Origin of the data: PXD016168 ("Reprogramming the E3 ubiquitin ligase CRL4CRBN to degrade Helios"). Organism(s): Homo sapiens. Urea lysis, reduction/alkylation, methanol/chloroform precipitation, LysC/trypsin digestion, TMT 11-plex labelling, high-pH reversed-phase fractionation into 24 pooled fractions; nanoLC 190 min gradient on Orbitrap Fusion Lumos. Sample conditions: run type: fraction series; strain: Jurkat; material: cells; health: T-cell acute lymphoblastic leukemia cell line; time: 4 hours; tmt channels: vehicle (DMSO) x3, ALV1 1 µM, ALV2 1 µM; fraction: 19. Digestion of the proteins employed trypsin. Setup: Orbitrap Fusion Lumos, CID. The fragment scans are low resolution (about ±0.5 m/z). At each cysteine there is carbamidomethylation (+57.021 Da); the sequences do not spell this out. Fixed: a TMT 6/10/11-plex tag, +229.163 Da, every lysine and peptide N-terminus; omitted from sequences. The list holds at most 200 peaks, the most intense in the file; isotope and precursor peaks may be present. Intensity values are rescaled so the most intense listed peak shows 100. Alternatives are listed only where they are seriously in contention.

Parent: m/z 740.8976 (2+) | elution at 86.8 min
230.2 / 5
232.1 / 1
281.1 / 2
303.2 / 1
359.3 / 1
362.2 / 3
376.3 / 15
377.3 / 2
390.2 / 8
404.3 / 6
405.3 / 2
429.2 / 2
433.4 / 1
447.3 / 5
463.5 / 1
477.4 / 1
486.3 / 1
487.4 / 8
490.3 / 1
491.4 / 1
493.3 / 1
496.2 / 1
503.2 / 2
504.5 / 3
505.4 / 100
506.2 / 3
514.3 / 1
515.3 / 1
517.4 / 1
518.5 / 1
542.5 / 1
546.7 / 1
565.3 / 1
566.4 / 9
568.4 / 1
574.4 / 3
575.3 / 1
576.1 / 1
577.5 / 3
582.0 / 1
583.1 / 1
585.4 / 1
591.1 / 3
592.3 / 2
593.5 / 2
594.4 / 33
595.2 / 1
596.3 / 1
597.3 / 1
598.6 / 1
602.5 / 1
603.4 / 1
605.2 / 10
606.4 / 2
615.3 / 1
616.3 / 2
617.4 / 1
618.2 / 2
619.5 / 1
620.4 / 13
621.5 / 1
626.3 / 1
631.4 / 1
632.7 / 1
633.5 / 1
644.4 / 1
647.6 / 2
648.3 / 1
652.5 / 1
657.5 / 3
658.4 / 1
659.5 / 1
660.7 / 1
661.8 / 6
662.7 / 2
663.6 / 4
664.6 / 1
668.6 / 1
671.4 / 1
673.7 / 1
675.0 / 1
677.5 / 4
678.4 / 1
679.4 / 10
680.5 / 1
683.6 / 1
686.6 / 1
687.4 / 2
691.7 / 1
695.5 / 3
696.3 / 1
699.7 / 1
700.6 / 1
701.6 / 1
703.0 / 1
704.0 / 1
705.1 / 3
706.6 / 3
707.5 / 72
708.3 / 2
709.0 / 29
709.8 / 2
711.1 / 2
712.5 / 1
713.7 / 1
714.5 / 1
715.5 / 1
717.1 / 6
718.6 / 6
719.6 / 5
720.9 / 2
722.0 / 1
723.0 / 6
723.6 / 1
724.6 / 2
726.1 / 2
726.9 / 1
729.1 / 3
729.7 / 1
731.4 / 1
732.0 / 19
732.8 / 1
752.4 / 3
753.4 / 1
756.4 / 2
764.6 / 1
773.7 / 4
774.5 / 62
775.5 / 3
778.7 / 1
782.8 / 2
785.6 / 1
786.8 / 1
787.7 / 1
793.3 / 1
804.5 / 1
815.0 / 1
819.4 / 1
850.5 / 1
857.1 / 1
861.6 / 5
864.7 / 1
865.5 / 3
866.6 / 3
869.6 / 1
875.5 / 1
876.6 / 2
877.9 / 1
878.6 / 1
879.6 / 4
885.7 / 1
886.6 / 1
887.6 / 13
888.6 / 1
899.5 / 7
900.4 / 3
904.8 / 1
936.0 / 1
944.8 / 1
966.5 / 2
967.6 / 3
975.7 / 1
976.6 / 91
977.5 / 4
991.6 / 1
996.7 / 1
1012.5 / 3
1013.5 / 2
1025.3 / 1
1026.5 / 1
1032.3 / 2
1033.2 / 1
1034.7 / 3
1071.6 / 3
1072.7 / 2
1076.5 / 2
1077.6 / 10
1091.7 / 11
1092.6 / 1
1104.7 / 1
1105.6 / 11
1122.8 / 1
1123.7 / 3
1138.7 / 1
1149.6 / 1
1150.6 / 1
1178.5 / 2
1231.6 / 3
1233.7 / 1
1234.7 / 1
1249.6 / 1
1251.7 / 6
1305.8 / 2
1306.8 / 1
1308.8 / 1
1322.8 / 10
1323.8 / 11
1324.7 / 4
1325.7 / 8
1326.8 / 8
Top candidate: CGFLPGN(deam)EK [99%]
Modifications: deamidation on N7 | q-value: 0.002 | From protein: Proteasome activator complex subunit 2 (PSME2, Q9UL46) | Location: 91-99 | Residues whose order the peaks leave open: none
Fragment ions:
362.2  a1
376.3  y1
377.3  y1 iso1
390.2  b1
447.3  b2
487.4  y2-H2O
505.4  y2
566.4  a3
594.4  b3
595.2  b3 iso1
620.4  y3
621.5  y3 iso1
677.5  y4
678.4  y4 iso1
679.4  a4
707.5  b4
732.0  parent-H2O++
756.4  y5-H2O
774.5  y5
775.5  y5 iso1
861.6  b6
887.6  y6
888.6  y6 iso1
976.6  b7
977.5  b7 iso1
1034.7  y7
1077.6  a8
1091.7  y8
1092.6  y8 iso1
1105.6  b8